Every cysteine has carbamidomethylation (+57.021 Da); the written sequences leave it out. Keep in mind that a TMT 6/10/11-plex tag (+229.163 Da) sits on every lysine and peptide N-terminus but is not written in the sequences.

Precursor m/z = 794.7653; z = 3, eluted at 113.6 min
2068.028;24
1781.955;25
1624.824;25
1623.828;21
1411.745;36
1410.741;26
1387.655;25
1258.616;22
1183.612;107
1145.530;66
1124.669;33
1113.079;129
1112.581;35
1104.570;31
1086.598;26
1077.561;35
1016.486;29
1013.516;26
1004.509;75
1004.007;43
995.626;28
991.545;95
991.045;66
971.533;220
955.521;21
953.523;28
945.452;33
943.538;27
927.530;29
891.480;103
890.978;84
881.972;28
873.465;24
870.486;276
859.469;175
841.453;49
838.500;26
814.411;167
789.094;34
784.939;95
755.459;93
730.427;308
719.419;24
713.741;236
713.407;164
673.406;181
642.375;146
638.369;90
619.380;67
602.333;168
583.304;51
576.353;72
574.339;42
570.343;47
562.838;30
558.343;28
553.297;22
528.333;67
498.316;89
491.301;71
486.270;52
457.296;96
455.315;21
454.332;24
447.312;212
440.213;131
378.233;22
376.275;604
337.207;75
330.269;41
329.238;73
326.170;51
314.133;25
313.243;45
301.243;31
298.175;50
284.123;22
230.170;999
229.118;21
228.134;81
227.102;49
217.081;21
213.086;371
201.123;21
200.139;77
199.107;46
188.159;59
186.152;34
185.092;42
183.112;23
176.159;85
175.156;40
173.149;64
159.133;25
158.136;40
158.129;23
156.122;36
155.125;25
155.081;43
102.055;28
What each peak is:
376.28,y1 +K
447.31,y2 +A
576.35,y3 +E
673.41,y4 +P
337.21,y4++
730.43,y5 +G
859.47,y6 +E
1086.60,y8 +NI
329.24,b1 +V
457.30,b2 +Q
528.33,b3 +A
642.38,b4 +N
755.46,b5 +L
870.49,b6 +D
971.53,b7 +T
1183.61,b9 +PD
1410.74,b11 +IN
558.34,y3-H2O
713.41,y5-NH3
841.45,y6-H2O
955.52,y7-NH3
953.52,b7-H2O
301.24,a1
943.54,a7
789.09,prec-NH3+++
155.08,int GP
185.09,int PD-CO
199.11,int TP
200.14,int NL-CO
201.12,int LD-CO
213.09,int PD
217.08,int DT
227.10,int PE
228.13,int NL
229.12,int LD
284.12,int EGP
314.13,int DTP
326.17,int PDI
440.21,int PDIN
553.30,int PDINI
102.06,immonium E
230.17,whole tag
1411.75,b11 M+1
Shortlist:
1. VQANLDTPDINIEGPEAK (99%)
Modified residues: only the fixed ones
Monoisotopic mass: 2381.2844 Da
Precursor error: -4.3 ppm
Explained intensity: 63%
Protein match: AHNAK nucleoprotein (Ahnak, E9Q616)
Residues: 4944-4961
Taxon: Mus musculus
Order taken from the database: P8-D9

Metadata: Source species: Mus musculus. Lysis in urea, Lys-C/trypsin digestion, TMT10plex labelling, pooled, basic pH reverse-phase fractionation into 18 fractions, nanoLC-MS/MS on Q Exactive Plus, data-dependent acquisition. Sample details: material: primary lung fibroblasts; tmt channels: control, hypoosmotic, hyperosmotic, low temperature, high temperature (duplicates) mixed in one run. The digest was prepared with trypsin. Fragmentation = HCD.